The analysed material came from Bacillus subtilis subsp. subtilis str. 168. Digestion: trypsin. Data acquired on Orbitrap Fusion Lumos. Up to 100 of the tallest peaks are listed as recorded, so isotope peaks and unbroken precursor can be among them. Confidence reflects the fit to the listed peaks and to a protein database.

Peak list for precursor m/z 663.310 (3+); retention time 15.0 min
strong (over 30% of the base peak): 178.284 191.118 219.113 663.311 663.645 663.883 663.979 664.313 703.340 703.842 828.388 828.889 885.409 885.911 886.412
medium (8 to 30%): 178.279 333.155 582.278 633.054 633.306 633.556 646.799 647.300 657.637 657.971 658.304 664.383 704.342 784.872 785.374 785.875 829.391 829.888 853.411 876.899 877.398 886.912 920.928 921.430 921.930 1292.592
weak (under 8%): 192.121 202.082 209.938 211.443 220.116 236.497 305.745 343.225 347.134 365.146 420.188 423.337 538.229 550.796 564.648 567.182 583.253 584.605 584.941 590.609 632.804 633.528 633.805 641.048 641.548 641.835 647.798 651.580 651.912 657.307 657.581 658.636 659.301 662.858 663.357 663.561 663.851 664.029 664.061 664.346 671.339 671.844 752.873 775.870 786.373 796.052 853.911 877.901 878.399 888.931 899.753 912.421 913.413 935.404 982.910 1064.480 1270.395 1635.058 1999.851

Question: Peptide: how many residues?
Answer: Number of residues: 16.

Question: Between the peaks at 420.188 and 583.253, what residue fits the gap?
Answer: The interval measures 163.065 and matches tyrosine (Y), residue mass 163.063.

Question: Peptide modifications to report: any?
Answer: Yes. What should be reported: oxidation on M9.

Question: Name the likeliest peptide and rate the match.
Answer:
  FANSYLEVM[Oxidation]NERENQK (prob. 99%)

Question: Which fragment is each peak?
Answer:
* 191.118 = a2
* 192.121 = a2+i
* 202.082 = internal-NS
* 219.113 = b2
* 220.116 = b2+i
* 333.155 = b3
* 347.134 = internal-NSY-H2O
* 365.146 = internal-NSY
* 420.188 = b4
* 582.278 = y9^2
* 583.253 = b5
* 590.609 = y14^3
* 646.799 = y10^2
* 647.300 = y10^2+i
* 647.798 = y10^2+2i
* 657.307 = precursor-H2O^3
* 657.637 = precursor-NH3^3
* 657.971 = precursor-NH3^3+i
* 658.304 = precursor-NH3^3+2i
* 658.636 = precursor-NH3^3+3i
* 663.311 = precursor^3
* 663.645 = precursor^3+i
* 663.979 = precursor^3+2i
* 664.313 = precursor^3+3i
* 671.339 = y11-CH4SO^2
* 671.844 = y11-CH4SO^2+i
* 703.340 = y11^2
* 703.842 = y11^2+i
* 704.342 = y11^2+2i
* 752.873 = y12-CH4SO^2
* 775.870 = y12-H2O^2
* 784.872 = y12^2
* 785.374 = y12^2+i
* 785.875 = y12^2+2i
* 786.373 = y12^2+3i
* 828.388 = y13^2
* 828.889 = y13^2+i
* 829.391 = y13^2+2i
* 829.888 = y13^2+3i
* 853.411 = y14-CH4SO^2
* 853.911 = y14-CH4SO^2+i
* 876.899 = y14-NH3^2
* 877.398 = y14-NH3^2+i
* 877.901 = y14-NH3^2+2i
* 878.399 = y14-NH3^2+3i
* 885.409 = y14^2
* 885.911 = y14^2+i
* 886.412 = y14^2+2i
* 886.912 = y14^2+3i
* 888.931 = y15-CH4SO^2
* 920.928 = y15^2
* 921.430 = y15^2+i
* 921.930 = y15^2+2i
* 1064.480 = y8
* 1292.592 = y10